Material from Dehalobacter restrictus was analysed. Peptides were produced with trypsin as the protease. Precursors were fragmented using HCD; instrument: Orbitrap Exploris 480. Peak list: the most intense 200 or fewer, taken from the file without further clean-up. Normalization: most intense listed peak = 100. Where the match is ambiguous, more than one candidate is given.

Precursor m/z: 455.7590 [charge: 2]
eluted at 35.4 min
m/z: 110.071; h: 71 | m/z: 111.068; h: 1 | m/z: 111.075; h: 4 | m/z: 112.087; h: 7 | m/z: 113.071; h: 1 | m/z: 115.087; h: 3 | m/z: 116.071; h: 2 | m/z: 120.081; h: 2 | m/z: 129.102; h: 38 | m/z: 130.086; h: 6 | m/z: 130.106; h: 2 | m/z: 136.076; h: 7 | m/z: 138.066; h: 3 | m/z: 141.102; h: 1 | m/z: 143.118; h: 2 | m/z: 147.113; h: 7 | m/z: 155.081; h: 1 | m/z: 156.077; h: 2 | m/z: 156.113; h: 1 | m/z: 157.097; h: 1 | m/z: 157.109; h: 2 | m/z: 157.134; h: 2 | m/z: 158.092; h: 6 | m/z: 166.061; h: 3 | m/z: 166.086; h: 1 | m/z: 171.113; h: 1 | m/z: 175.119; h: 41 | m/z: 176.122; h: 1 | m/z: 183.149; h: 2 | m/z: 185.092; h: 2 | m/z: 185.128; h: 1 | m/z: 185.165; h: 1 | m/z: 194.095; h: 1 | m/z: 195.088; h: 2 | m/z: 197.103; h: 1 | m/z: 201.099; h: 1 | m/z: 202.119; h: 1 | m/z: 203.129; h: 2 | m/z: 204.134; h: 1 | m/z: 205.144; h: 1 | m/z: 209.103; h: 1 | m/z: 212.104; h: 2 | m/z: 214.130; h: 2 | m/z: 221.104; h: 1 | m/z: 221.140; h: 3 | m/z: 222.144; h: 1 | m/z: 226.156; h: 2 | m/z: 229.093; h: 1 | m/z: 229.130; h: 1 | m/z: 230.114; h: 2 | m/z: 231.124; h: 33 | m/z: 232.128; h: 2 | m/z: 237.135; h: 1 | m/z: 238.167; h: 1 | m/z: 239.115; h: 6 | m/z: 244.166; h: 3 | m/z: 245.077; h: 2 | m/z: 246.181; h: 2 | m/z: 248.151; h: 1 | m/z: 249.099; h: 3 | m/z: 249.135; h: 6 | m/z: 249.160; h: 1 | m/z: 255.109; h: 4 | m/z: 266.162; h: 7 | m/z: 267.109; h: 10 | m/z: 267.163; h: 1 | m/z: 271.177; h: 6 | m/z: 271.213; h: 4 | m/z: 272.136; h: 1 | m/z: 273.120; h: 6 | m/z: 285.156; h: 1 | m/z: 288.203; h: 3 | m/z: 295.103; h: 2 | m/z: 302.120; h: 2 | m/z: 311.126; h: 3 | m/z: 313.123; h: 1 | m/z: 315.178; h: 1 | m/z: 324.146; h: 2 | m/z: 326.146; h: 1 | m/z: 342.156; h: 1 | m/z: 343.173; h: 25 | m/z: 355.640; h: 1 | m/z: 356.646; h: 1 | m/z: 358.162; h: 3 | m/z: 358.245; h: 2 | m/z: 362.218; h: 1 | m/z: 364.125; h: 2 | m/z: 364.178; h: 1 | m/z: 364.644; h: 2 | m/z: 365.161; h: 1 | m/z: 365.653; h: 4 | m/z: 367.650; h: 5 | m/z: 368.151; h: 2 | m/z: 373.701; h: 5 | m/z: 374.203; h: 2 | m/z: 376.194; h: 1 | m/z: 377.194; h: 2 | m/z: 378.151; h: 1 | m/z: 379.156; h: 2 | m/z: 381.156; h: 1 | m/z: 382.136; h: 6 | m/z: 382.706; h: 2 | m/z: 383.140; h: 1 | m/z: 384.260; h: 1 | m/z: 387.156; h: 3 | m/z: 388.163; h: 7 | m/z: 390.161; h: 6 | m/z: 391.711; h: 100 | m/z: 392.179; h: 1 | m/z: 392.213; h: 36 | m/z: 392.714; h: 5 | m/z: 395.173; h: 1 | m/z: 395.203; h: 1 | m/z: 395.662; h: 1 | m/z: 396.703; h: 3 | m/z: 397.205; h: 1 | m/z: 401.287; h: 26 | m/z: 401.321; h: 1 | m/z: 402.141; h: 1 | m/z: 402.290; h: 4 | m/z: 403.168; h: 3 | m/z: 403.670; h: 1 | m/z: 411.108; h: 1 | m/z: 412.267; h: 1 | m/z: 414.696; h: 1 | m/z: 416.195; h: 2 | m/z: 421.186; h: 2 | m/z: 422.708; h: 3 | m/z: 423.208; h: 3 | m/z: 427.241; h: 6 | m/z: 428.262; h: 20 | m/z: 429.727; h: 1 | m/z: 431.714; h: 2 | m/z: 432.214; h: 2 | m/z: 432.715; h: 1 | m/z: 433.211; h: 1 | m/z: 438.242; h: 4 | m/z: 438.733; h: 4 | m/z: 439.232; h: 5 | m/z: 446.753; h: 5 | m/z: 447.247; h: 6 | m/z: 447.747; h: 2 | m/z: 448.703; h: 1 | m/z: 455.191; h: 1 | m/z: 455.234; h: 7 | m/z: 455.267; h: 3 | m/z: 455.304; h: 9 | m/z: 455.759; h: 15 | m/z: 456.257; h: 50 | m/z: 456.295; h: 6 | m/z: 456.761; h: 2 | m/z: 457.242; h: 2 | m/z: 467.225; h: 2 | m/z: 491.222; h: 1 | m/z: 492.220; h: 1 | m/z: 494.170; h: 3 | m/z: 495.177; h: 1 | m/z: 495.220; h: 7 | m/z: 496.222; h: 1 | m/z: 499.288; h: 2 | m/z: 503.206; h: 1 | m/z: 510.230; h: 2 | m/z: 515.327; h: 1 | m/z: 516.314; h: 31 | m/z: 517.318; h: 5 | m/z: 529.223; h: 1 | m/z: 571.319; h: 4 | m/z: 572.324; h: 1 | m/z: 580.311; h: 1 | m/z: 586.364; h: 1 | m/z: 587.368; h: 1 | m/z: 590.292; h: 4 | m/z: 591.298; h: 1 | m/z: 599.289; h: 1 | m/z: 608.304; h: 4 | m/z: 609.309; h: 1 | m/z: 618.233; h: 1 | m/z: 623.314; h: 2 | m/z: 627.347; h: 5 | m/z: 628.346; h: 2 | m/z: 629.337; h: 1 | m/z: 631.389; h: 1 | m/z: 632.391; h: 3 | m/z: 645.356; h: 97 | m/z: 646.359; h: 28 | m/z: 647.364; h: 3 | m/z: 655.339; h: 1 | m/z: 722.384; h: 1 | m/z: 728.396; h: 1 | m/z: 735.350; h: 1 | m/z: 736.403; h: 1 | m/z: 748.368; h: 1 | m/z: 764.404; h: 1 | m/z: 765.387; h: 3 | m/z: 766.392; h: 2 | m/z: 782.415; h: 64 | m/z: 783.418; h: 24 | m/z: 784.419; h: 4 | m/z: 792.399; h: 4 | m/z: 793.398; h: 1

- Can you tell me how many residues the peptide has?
  It has 7 residues.

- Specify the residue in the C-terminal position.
  It is arginine (R).

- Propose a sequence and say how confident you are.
  KHEDIIR
Match probability: 99%
Close rivals: none

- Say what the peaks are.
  [(110.071, "Imm-H"), (111.075, "Imm-H isotope"), (112.087, "Imm-R-NH3"), (157.109, "y1-H2O"), (158.092, "y1-NH3"), (175.119, "y1"), (176.122, "y1 isotope"), (238.167, "a2"), (239.115, "internal HE-CO"), (245.077, "internal ED"), (248.151, "b2-H2O"), (249.099, "internal HE-H2O"), (249.135, "b2-NH3"), (266.162, "b2"), (267.109, "internal HE"), (267.163, "b2 isotope"), (271.177, "y2-NH3"), (288.203, "y2"), (358.162, "internal EDI"), (364.125, "internal HED-H2O"), (377.194, "b3-H2O"), (382.136, "internal HED"), (382.706, "y6-H2O²⁺"), (383.140, "internal HED isotope"), (384.260, "y3-NH3"), (391.711, "y6²⁺"), (392.213, "y6²⁺ isotope"), (392.714, "y6²⁺ 2nd isotope"), (395.203, "b3"), (401.287, "y3"), (402.290, "y3 isotope"), (446.753, "precursor-H2O²⁺"), (447.247, "precursor-NH3²⁺"), (447.747, "precursor-NH3²⁺ isotope"), (455.759, "precursor²⁺"), (492.220, "b4-H2O"), (495.220, "internal HEDI"), (496.222, "internal HEDI isotope"), (499.288, "y4-NH3"), (510.230, "b4"), (516.314, "y4"), (517.318, "y4 isotope"), (623.314, "b5"), (627.347, "y5-H2O"), (628.346, "y5-H2O isotope"), (645.356, "y5"), (646.359, "y5 isotope"), (647.364, "y5 2nd isotope"), (736.403, "b6"), (764.404, "y6-H2O"), (765.387, "y6-NH3"), (766.392, "y6-NH3 isotope"), (782.415, "y6"), (783.418, "y6 isotope"), (784.419, "y6 2nd isotope")]